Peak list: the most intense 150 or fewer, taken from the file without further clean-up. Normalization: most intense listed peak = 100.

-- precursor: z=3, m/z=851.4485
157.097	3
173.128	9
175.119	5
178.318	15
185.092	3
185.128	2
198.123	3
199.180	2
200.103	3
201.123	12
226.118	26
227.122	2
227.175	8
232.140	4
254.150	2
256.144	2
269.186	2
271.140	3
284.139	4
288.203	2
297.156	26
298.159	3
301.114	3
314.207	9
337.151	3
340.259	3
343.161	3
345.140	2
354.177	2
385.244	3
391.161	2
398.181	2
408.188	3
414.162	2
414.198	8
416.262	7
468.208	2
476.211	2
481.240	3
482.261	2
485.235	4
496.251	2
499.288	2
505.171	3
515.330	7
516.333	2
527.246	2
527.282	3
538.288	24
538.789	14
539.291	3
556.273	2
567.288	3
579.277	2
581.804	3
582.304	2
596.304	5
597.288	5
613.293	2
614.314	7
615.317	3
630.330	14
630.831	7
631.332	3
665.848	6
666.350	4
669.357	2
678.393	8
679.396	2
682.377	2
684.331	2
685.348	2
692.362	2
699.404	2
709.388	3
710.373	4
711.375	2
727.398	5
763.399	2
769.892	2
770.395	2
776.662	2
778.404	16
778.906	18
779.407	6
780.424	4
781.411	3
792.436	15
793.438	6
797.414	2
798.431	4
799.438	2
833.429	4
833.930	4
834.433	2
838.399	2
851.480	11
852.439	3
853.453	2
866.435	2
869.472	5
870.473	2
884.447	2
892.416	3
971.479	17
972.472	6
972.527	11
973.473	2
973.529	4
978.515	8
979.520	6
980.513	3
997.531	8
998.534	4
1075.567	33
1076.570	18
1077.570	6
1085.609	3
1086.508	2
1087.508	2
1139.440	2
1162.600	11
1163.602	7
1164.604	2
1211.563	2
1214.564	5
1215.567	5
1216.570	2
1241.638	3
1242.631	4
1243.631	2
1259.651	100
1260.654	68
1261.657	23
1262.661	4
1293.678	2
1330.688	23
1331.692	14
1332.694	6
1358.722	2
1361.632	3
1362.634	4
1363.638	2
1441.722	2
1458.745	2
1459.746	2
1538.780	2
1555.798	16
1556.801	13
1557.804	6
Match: SLLANDLAAQPQAPSPWNYVQIR
Certainty: 50%
Not ruled out: SLLANDIAAQPQAPSPWNYVQIR (50%)
The I/L forms fit the peaks equally well.
Observed mass: 2551.324 Da
Fragment annotation, taking the likeliest candidate: 1259.651 = y10 | 1260.654 = y10 isotope | 1075.567 = y8 | 226.118 = QP internal | 297.156 = AQP internal | 538.288 = y8^2 | 1261.657 = y10 2nd isotope | 1330.688 = y11 | 1076.570 = y8 isotope | 778.906 = y13^2 isotope | 1555.798 = y13 | 778.404 = y13^2 | 792.436 = y6 | 538.789 = y8^2 isotope | 630.330 = y10^2 | 1331.692 = y11 isotope | 1556.801 = y13 isotope | 201.123 = b2 | 1162.600 = y9 | 314.207 = b3 | 173.128 = a2 | 997.531 = b10 | 414.198 = LAND internal | 227.175 = LL internal | 978.515 = y7 | 678.393 = y5 | 630.831 = y10^2 isotope | 1163.602 = y9 isotope | 614.314 = b6 | 515.330 = y4 | 416.262 = y3 | 979.520 = y7 isotope | 665.848 = y11^2 | 779.407 = y13^2 2nd isotope | 1077.570 = y8 2nd isotope | 793.438 = y6 isotope | 1557.804 = y13 2nd isotope | 1332.694 = y11 2nd isotope | 175.119 = y1 | 869.472 = b9 | 596.304 = b6-18 | 727.398 = b7 | 597.288 = b6-17 | 1242.631 = y10-17 | 284.139 = PW internal | 798.431 = b8 | 833.930 = y14-18^2 isotope | 666.350 = y11^2 isotope | 998.534 = b10 isotope | 833.429 = y14-18^2 | 710.373 = b7-17 | 780.424 = b8-18 | 1262.661 = y10 3rd isotope | 185.092 = PS internal | 781.411 = b8-17 | 385.244 = b4 | 631.332 = y10^2 2nd isotope | 709.388 = b7-18 | 581.804 = y9^2 | 198.123 = QP-28 internal | 539.291 = y8^2 2nd isotope | 200.103 = AQ internal | 1241.638 = y10-18 | 343.161 = NDL internal | 157.097 = PS-28 internal | 271.140 = AAQ internal | 298.159 = AQP internal isotope | 615.317 = b6 isotope | 301.114 = AND internal | 481.240 = PQAPS internal | 199.180 = LL-28 internal | 227.122 = QP internal isotope | 582.304 = y9^2 isotope | 256.144 = PW-28 internal | 1164.604 = y9 2nd isotope | 870.473 = b9 isotope | 679.396 = y5 isotope | 1293.678 = b13 | 1243.631 = y10-17 isotope | 482.261 = b5-17 | 769.892 = y13-17^2 | 1458.745 = y12 | 185.128 = LA internal | 834.433 = y14-18^2 2nd isotope | 288.203 = y2 | 1441.722 = y12-17 | 516.333 = y4 isotope | 699.404 = a7 | 398.181 = PWN internal | 711.375 = b7-17 isotope | 799.438 = b8 isotope | 770.395 = y13-17^2 isotope | 1538.780 = y13-17 | 499.288 = b5 | 1459.746 = y12 isotope | 354.177 = QPQ internal

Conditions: Sample conditions: organism: Homo sapiens; method: Orbitrap Fusion Lumos, trypsin digest, EThcD. Peptides were generated by digestion with trypsin. Dissociation method: HCD.